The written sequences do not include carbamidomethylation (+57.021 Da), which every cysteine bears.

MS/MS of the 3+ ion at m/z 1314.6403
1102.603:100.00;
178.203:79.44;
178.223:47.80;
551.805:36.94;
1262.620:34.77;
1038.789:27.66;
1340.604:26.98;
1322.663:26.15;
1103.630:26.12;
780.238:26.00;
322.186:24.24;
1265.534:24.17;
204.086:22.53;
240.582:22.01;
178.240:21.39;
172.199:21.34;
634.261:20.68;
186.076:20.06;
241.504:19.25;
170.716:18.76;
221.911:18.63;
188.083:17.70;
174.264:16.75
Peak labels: 1102.603 (y(10)), 551.805 (y(10)(2+)), 1262.620 (y(11) +C), 322.186 (b(3) +LHA), 1322.663 (b(11))
Putative peptide: LHAVCINGRWDPEVTCSMAQIQLCPPPPQIPNSR
Est. probability: 60%
Measured neutral mass: 3940.899 Da

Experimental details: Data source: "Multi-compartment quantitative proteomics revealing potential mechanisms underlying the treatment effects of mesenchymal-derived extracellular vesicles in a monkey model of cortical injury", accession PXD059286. Origin (species): Macaca mulatta. Sample details: material: depleted plasma; health: cortical injury of primary motor cortex; time: 14 days after injury (before second infusion). Proteins were cut into peptides with trypsin. Acquisition details: instrument Orbitrap Fusion Lumos, fragmentation HCD.